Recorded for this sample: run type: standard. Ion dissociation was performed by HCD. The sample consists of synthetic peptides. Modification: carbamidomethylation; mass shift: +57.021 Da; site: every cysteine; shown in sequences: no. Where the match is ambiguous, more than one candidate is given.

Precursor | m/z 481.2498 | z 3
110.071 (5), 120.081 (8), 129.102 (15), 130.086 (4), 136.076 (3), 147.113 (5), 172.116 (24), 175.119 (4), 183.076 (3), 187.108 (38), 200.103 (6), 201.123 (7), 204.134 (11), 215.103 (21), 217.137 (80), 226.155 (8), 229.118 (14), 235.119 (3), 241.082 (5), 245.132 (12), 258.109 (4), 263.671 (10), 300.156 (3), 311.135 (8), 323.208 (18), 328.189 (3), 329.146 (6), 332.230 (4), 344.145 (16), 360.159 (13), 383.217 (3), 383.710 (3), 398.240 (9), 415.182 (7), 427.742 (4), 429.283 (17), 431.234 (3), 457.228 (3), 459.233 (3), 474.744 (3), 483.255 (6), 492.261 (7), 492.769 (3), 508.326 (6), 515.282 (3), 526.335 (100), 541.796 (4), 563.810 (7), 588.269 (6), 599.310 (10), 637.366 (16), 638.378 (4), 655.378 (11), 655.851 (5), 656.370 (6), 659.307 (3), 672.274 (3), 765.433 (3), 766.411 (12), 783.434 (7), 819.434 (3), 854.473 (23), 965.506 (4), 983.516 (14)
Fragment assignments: {"147.113": "y1", "204.134": "y2", "332.230": "y3", "429.283": "y4", "526.335": "y5", "263.671": "y5 2+", "655.378": "y6", "328.189": "y6 2+", "783.434": "y7", "854.473": "y8", "427.742": "y8 2+", "983.516": "y9", "492.261": "y9 2+", "541.796": "y10 2+", "599.310": "y11 2+", "655.851": "y12 2+", "245.132": "b2", "360.159": "b3", "588.269": "b5", "659.307": "b6", "129.102": "y1-H2O", "130.086": "y1-NH3", "187.108": "y2-NH3", "637.366": "y6-H2O", "765.433": "y7-H2O", "766.411": "y7-NH3", "383.217": "y7-H2O 2+", "383.710": "y7-NH3 2+", "965.506": "y9-H2O", "483.255": "y9-H2O 2+", "217.137": "a2", "200.103": "int(AQ)", "201.123": "int(LD-CO)", "215.103": "int(DV)", "226.155": "int(PK)", "229.118": "int(LD)", "258.109": "int(QE)", "300.156": "int(VEA)", "311.135": "int(EAQ-H2O)", "323.208": "int(PPK)", "329.146": "int(EAQ)", "344.145": "int(DVE)", "415.182": "int(DVEA)", "457.228": "int(LDVE)"}
Sequence: MLDVEAQEPPKGK
Assignment confidence: 0.99
PTMs: none
Molecular formula: C62H104N16O21S
Calculated mass: 1440.7283 Da
Error: -0.5 ppm